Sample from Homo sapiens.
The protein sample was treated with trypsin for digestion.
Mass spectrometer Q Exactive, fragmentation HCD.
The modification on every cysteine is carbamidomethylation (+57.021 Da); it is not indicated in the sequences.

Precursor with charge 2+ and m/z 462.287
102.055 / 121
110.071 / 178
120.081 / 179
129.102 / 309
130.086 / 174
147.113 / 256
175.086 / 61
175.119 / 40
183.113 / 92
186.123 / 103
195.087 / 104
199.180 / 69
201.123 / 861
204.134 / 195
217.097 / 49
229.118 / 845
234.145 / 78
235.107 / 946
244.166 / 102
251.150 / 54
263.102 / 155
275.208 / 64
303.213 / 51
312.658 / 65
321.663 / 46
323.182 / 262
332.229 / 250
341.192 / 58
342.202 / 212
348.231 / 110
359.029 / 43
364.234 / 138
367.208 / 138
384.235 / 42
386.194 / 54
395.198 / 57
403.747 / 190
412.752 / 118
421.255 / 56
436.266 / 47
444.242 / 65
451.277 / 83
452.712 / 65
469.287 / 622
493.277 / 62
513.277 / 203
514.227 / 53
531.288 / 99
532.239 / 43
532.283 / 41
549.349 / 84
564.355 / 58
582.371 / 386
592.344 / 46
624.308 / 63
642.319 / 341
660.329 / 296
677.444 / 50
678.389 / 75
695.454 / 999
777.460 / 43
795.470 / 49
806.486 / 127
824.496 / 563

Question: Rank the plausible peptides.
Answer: VELIHGKK (0.99)

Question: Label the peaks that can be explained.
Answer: 102.055 -> immonium E | 110.071 -> immonium H | 129.102 -> y1-H2O | 130.086 -> y1-NH3 | 147.113 -> y1 | 186.123 -> internal GK | 195.087 -> internal HG | 201.123 -> a2 | 229.118 -> b2 | 251.150 -> internal IH | 275.208 -> y2 | 323.182 -> internal HGK | 332.229 -> y3 | 342.202 -> b3 | 348.231 -> y6++ | 364.234 -> internal LIH | 403.747 -> y7-H2O++ | 412.752 -> y7++ | 421.255 -> internal LIHG | 436.266 -> internal IHGK | 451.277 -> y4-H2O | 469.287 -> y4 | 493.277 -> internal ELIH | 582.371 -> y5 | 592.344 -> b5 | 695.454 -> y6 | 777.460 -> b7 | 806.486 -> y7-H2O | 824.496 -> y7